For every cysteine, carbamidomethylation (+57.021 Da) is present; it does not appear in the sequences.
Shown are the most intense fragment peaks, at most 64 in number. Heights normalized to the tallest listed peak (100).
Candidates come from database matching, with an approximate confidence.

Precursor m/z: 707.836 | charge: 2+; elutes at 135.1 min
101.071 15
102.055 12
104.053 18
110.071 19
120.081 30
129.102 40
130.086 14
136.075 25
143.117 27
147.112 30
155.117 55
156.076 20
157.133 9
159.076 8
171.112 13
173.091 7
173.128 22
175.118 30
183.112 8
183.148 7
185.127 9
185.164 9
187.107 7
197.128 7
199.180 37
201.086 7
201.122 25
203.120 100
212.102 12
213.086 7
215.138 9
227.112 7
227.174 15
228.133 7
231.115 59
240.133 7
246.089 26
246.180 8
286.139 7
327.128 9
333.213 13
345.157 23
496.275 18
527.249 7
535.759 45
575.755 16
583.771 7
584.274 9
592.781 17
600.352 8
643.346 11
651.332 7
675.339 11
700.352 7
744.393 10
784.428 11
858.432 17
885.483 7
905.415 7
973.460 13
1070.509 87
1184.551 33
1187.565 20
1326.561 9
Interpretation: VMNPDNTFYSVK
Confidence: 99%
Theoretical neutral mass: 1413.6599 Da | Share of listed intensity explained: 58% | Cleavages seen: 10 of 11 | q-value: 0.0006 | Cleavage: one end was not made by the enzyme | Residues the ladder does not order: V1-M2
Identified fragments:
imm(M): 104.053
imm(F): 120.081
y1-18: 129.102
y1-17: 130.086
imm(Y): 136.075
y1: 147.112
int(SV): 187.107
a2: 203.120
int(NP): 212.102
int(PD): 213.086
b2: 231.115
int(MN): 246.089
y2: 246.180
int(NPD): 327.128
y3: 333.213
b3: 345.157
y4: 496.275
y9-17^2+: 527.249
y9^2+: 535.759
y10-18^2+: 583.771
y10-18^2+ 13C: 584.274
y10^2+: 592.781
y5: 643.346
y6: 744.393
y7: 858.432
y8: 973.460
y9: 1070.509
y10: 1184.551

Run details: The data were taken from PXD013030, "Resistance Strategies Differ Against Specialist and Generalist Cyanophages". Sample conditions: organism: Synechococcus; treatment: cyanophage infection. The protease here was trypsin. Tandem mass spectra were obtained on Q Exactive by means of HCD fragmentation.